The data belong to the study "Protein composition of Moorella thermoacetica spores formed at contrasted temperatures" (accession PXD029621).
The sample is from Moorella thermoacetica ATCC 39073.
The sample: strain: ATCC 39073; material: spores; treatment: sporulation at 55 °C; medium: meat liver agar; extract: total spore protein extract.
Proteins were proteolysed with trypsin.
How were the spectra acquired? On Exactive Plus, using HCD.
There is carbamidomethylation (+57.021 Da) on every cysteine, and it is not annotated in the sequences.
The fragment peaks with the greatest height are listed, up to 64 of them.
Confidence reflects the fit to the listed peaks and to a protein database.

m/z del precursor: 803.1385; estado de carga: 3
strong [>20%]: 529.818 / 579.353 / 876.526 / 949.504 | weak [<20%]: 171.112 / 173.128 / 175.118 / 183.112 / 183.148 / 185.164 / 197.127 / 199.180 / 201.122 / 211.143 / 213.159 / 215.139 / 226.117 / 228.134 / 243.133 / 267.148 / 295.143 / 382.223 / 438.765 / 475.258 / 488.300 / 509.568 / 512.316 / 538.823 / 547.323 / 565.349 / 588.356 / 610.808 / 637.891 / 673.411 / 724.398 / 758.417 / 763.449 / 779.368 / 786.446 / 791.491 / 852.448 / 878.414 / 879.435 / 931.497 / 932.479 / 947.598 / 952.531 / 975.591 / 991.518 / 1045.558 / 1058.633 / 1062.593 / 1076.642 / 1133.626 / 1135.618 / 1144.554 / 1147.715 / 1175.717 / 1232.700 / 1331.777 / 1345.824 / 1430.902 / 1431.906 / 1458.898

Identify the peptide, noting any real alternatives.
RLELPPGLVTVVAIPQFTLSTR
Assignment confidence: 99%
Other possibilities: -

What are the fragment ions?
171.11 (int. GL), 173.13 (int. VT-CO), 175.12 (y_1), 183.11 (int. VT-H2O), 183.15 (int. LP-CO), 185.16 (int. LV-CO), 197.13 (int. TL-H2O), 201.12 (int. VT), 211.14 (int. LP), 213.16 (int. LV), 215.14 (int. TL), 226.12 (int. PQ), 243.13 (int. LE), 382.22 (b_7^2+), 438.77 (b_8^2+), 475.26 (y_8^2+), 488.30 (b_9^2+), 512.32 (b_4), 529.82 (b_10-H2O^2+), 538.82 (b_10^2+), 579.35 (b_11-H2O^2+), 588.36 (b_11^2+), 637.89 (b_12^2+), 673.41 (b_13^2+), 724.40 (y_6), 763.45 (b_7), 852.45 (y_7), 876.53 (b_8), 931.50 (y_8-H2O), 932.48 (y_8-NH3), 947.60 (a_9), 949.50 (y_8), 975.59 (b_9), 1045.56 (y_9-NH3), 1058.63 (b_10-H2O), 1062.59 (y_9), 1076.64 (b_10), 1133.63 (y_10), 1147.72 (a_11), 1175.72 (b_11), 1232.70 (y_11), 1331.78 (y_12), 1345.82 (b_13), 1430.90 (a_14), 1431.91 (a_14 isotope), 1458.90 (b_14)

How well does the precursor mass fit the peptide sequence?
-2.6 ppm, based on a calculated m/z of 803.1406.

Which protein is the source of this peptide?
Homoserine kinase (thrB, Q2RIX1), residues 153 to 174; it is shared, with other genes numbering 1.

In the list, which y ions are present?
y1, y6, y7, y8, y9, y10, y11 and y12.

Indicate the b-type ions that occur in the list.
b4, b7, b8, b9, b10, b11, b12, b13 and b14.